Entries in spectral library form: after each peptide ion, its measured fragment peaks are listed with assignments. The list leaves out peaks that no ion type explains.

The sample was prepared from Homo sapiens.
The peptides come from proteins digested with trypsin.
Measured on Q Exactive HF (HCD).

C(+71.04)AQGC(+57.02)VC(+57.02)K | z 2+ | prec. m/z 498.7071
72.08 8 immonium V
84.04 7 immonium Q-NH3
84.08 15 immonium K-NH3
101.07 22 immonium Q
129.10 21 y1-H2O
130.09 11 y1-NH3
133.04 10 immonium C(cam)
147.06 82 a1
147.11 24 y1
218.10 100 a2
246.09 44 b2
260.11 4 int(C(+57.02)V)
289.13 7 y2-H2O
290.12 4 y2-NH3
307.14 63 y2
317.13 6 int(GC(+57.02)V)
346.12 5 int(QGC(+57.02))
374.15 18 b3
406.21 17 y3
445.19 3 int(QGC(+57.02)V)
490.19 5 parent-NH3++
566.24 9 y4
623.26 57 y5
734.30 39 y6-NH3
751.32 40 y6
822.36 24 y7
P(correct): 90%